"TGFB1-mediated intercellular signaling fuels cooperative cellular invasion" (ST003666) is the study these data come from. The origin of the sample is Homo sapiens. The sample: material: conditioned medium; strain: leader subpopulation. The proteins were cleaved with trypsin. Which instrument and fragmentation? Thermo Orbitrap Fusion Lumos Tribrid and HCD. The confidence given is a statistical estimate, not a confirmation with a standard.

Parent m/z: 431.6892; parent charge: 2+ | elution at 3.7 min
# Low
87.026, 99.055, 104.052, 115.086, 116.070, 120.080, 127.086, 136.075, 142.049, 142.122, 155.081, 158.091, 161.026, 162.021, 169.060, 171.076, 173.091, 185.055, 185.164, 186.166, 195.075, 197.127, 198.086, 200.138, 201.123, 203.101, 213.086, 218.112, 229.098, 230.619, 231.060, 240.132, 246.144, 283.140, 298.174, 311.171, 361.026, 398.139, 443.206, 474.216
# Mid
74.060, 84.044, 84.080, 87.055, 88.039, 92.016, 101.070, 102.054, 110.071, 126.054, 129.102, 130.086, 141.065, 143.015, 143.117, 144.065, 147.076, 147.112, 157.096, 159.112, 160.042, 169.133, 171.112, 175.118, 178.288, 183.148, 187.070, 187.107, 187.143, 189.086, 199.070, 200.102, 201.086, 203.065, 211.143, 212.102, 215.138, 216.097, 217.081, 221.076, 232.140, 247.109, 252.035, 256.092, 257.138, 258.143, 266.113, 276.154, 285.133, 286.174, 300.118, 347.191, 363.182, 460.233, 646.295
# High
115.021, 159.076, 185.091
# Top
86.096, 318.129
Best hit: DTGEPMGR
Match probability: 70%
Labelled peaks:
* 74.060 = T immonium
* 84.044 = E-H2O immonium
* 88.039 = a1+
* 102.054 = E immonium
* 104.052 = M immonium
* 158.091 = y1-NH3+
* 175.118 = y1+
* 189.086 = a2+
* 199.070 = b2-H2O+
* 217.081 = b2+
* 230.619 = y4++
* 232.140 = y2+
* 256.092 = b3-H2O+
* 363.182 = y3+
* 443.206 = y4-NH3+
* 460.233 = y4+
* 646.295 = y6+